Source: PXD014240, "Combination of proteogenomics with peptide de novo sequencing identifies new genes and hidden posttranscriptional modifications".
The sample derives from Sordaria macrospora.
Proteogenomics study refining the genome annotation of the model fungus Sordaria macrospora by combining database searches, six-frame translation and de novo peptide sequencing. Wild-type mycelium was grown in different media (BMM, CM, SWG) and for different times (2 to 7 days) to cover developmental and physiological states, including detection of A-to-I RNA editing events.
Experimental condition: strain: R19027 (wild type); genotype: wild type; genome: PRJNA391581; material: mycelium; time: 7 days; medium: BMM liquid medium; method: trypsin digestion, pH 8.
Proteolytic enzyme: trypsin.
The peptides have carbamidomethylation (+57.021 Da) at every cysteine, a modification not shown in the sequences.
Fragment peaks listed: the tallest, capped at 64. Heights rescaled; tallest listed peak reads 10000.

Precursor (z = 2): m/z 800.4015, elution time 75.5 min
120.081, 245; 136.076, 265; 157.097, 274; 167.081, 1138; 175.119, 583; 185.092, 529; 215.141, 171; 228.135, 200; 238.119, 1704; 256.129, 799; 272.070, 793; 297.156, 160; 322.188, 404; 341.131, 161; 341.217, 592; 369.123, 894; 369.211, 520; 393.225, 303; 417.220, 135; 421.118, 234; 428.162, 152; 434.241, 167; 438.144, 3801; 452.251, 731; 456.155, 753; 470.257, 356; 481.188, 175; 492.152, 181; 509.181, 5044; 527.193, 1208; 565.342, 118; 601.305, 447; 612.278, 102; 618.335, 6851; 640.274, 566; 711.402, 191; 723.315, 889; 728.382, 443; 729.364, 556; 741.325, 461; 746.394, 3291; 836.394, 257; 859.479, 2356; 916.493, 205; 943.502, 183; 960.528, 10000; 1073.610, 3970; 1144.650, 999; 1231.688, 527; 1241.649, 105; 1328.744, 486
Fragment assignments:
imm(F)	120.081
internal PS-CO	157.097
internal PS-H2O	167.081
y1	175.119
internal PS	185.092
internal IT	215.141
internal PSA-H2O	238.119
internal PSA	256.129
b2	272.070
internal PQA	297.156
y2	322.188
a3	341.131
b3	369.123
internal PSAI	369.211
y3	393.225
a4	428.162
b4-H2O	438.144
b4	456.155
b5-H2O	509.181
b5	527.193
y5-NH3	601.305
a6	612.278
y5	618.335
b6	640.274
b7-H2O	723.315
y6-NH3	729.364
b7	741.325
y6	746.394
b8-H2O	836.394
y7	859.479
y8-NH3	943.502
y8	960.528
y9	1073.610
y10	1144.650
y11	1231.688
y12	1328.744
Top hit: CQ[Ammonia-loss]PSAITLQPQAFR
Estimated probability: 0.90
Modifications: ammonia loss on Q2
Formula: C70H110N20O21S
Mass error: +0.6 ppm
Bonds covered: 11 of 13
From protein: Nuclear protein localization protein 4 (SMACR_04337, A0A8S9A514)